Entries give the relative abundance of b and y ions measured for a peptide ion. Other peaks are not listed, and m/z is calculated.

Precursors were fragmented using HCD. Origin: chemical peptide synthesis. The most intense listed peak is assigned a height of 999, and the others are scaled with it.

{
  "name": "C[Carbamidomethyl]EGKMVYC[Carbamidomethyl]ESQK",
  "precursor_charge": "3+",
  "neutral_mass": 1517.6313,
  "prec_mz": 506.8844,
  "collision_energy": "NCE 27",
  "peak_list": {"147.113": [181, "y1"], "238.102": [11, "b4^2"], "246.127": [8, "y4^2"], "275.171": [50, "y2"], "290.081": [304, "b2"], "303.622": [44, "b5^2"], "326.142": [160, "y5^2"], "347.102": [41, "b3"], "353.157": [88, "b6^2"], "362.203": [242, "y3"], "407.674": [236, "y6^2"], "434.688": [76, "b7^2"], "457.208": [34, "y7^2"], "475.197": [106, "b4"], "491.246": [407, "y4"], "514.704": [50, "b8^2"], "522.728": [22, "y8^2"], "586.776": [46, "y9^2"], "606.237": [193, "b5"], "615.286": [893, "y10^2"], "622.741": [35, "b10^2"], "651.277": [999, "y5"], "679.808": [216, "y11^2"], "705.306": [336, "b6"], "814.340": [813, "y6"], "868.369": [116, "b7"], "913.408": [182, "y7"], "1028.400": [13, "b8"], "1044.449": [123, "y8"], "1157.442": [8, "b9"], "1244.474": [10, "b10"]}
}

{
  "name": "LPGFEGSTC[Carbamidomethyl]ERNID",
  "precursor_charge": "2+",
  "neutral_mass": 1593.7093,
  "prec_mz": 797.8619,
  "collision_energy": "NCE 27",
  "peak_list": {"211.144": [59, "b2"], "268.166": [77, "b3"], "415.234": [37, "b4"], "517.273": [31, "y4"], "544.277": [95, "b5"], "674.801": [160, "b12^2"], "731.343": [195, "b13^2"], "741.320": [999, "y13^2"], "789.378": [161, "b8"], "806.346": [44, "y6"], "907.394": [53, "y7"], "994.426": [54, "y8"], "1051.447": [246, "y9"], "1180.490": [171, "y10"], "1327.558": [52, "y11"], "1384.580": [161, "y12"]}
}

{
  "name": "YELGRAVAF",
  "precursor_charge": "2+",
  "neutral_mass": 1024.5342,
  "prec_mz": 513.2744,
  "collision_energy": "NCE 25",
  "peak_list": {"166.086": [316, "y1"], "237.123": [246, "y2"], "293.113": [532, "b2"], "345.682": [18, "b6^2"], "367.221": [42, "y7^2"], "395.216": [40, "b7^2"], "406.197": [19, "b3"], "430.735": [57, "b8^2"], "619.320": [13, "b5"], "620.352": [272, "y6"], "690.357": [51, "b6"], "733.436": [999, "y7"], "789.425": [366, "b7"], "860.462": [321, "b8"], "862.478": [185, "y8"]}
}

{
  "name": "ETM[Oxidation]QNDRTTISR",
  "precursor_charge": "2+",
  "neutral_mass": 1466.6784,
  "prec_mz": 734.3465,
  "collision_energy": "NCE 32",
  "peak_list": {"175.119": [721, "y1"], "262.151": [282, "y2"], "367.219": [999, "y6^2"], "476.283": [345, "y4"], "577.330": [315, "y5"], "669.825": [389, "y11^2"], "733.432": [177, "y6"]}
}

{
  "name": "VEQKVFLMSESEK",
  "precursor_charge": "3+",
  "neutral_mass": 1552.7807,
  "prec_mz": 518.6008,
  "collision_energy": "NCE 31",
  "peak_list": {"147.113": [143, "y1"], "229.118": [335, "b2"], "276.155": [65, "y2"], "290.135": [14, "y5^2"], "355.655": [50, "y6^2"], "357.177": [55, "b3"], "363.187": [258, "y3"], "366.208": [12, "b6^2"], "412.197": [12, "y7^2"], "485.272": [124, "b4"], "492.230": [134, "y4"], "579.262": [974, "y5"], "584.340": [162, "b5"], "663.342": [83, "y11^2"], "710.303": [999, "y6"], "727.863": [155, "y12^2"], "731.409": [269, "b6"], "823.387": [389, "y7"], "844.493": [211, "b7"], "970.455": [490, "y8"], "975.533": [11, "b8"], "1069.523": [314, "y9"], "1197.618": [52, "y10"]}
}

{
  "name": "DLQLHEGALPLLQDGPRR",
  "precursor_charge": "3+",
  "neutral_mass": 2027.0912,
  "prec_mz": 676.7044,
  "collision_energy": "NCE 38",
  "peak_list": {"175.119": [487, "y1"], "229.118": [402, "b2"], "243.151": [999, "y4^2"], "300.664": [12, "y5^2"], "357.177": [457, "b3"], "364.694": [23, "y6^2"], "421.236": [46, "y7^2"], "428.273": [41, "y3"], "470.261": [96, "b4"], "485.294": [766, "y4"], "526.304": [282, "y9^2"], "582.846": [99, "y10^2"], "600.321": [51, "y5"], "607.320": [107, "b5"], "618.365": [68, "y11^2"], "646.875": [719, "y12^2"], "711.397": [777, "y13^2"], "728.380": [49, "y6"], "736.362": [91, "b6"], "772.409": [18, "b14^2"], "779.926": [512, "y14^2"], "793.384": [28, "b7"], "836.468": [222, "y15^2"], "841.464": [69, "y7"], "864.421": [148, "b8"], "900.497": [61, "y16^2"], "977.505": [127, "b9"], "1051.601": [113, "y9"], "1074.558": [103, "b10"], "1187.642": [48, "b11"]}
}

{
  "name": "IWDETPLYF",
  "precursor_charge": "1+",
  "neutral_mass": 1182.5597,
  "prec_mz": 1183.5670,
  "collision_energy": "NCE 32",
  "peak_list": {"166.086": [40, "y1"], "300.171": [392, "b2"], "329.150": [999, "y2"], "415.198": [375, "b3"], "442.234": [43, "y3"], "539.286": [614, "y4"], "544.240": [115, "b4"], "640.334": [70, "y5"], "645.288": [114, "b5"], "742.341": [77, "b6"], "855.425": [22, "b7"], "1018.488": [27, "b8"]}
}

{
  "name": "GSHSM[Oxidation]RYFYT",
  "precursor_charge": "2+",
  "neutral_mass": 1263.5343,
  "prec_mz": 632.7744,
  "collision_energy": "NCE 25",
  "peak_list": {"120.066": [37, "y1"], "145.061": [5, "b2"], "282.120": [135, "b3"], "283.129": [178, "y2"], "336.648": [6, "b6^2"], "369.152": [52, "b4"], "418.179": [73, "b7^2"], "430.197": [16, "y3"], "491.714": [580, "b8^2"], "492.218": [150, "y7^2"], "516.187": [16, "b5"], "560.748": [488, "y8^2"], "573.245": [999, "b9^2"], "593.261": [13, "y4"], "604.264": [54, "y9^2"], "672.288": [26, "b6"], "749.362": [32, "y5"], "835.352": [59, "b7"], "896.397": [45, "y6"], "982.420": [180, "b8"], "983.429": [244, "y7"], "1120.488": [9, "y8"], "1145.483": [27, "b9"]}
}

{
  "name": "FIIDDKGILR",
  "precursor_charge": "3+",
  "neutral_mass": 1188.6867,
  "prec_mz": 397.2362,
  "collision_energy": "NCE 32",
  "peak_list": {"175.119": [170, "y1"], "261.160": [94, "b2"], "288.203": [114, "y2"], "293.705": [165, "y5^2"], "351.219": [377, "y6^2"], "374.244": [3, "b3"], "401.287": [90, "y3"], "408.732": [495, "y7^2"], "458.309": [999, "y4"], "465.274": [447, "y8^2"], "489.271": [3, "b4"], "521.816": [74, "y9^2"], "586.404": [348, "y5"], "701.430": [301, "y6"], "816.457": [558, "y7"], "929.541": [51, "y8"]}
}

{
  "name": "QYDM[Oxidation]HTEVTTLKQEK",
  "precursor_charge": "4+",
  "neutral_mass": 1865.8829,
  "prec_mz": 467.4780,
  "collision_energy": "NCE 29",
  "peak_list": {"147.113": [323, "y1"], "276.155": [37, "y2"], "323.200": [46, "y5^2"], "373.724": [160, "y6^2"], "404.214": [228, "y3"], "424.248": [327, "y7^2"], "438.574": [246, "y11^3"], "473.782": [176, "y8^2"], "487.585": [446, "y12^3"], "525.928": [999, "y13^3"], "532.309": [424, "y4"], "538.303": [159, "y9^2"], "580.282": [201, "y14^3"], "645.393": [257, "y5"], "657.357": [396, "y11^2"], "746.441": [245, "y6"], "847.488": [237, "y7"]}
}

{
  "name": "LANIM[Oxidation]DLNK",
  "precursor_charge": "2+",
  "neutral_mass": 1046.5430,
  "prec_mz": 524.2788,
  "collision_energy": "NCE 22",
  "peak_list": {"147.113": [115, "y1"], "185.128": [936, "b2"], "261.156": [162, "y2"], "299.171": [384, "b3"], "374.240": [79, "y3"], "375.197": [20, "y6^2"], "412.255": [141, "b4"], "432.218": [579, "y7^2"], "467.737": [176, "y8^2"], "489.267": [152, "y4"], "559.291": [53, "b5"], "636.302": [531, "y5"], "674.318": [56, "b6"], "749.386": [281, "y6"], "787.402": [50, "b7"], "863.429": [999, "y7"], "901.445": [34, "b8"], "934.466": [295, "y8"]}
}

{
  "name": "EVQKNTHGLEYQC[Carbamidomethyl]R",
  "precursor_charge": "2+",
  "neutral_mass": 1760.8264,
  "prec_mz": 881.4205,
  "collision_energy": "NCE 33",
  "peak_list": {"175.119": [170, "y1"], "357.177": [175, "b3"], "626.271": [324, "y4"], "703.336": [665, "y11^2"], "755.314": [194, "y5"], "767.365": [329, "y12^2"], "816.899": [174, "y13^2"], "868.398": [233, "y6"], "925.420": [999, "y7"], "1062.479": [838, "y8"], "1163.526": [627, "y9"], "1277.569": [917, "y10"], "1405.664": [292, "y11"]}
}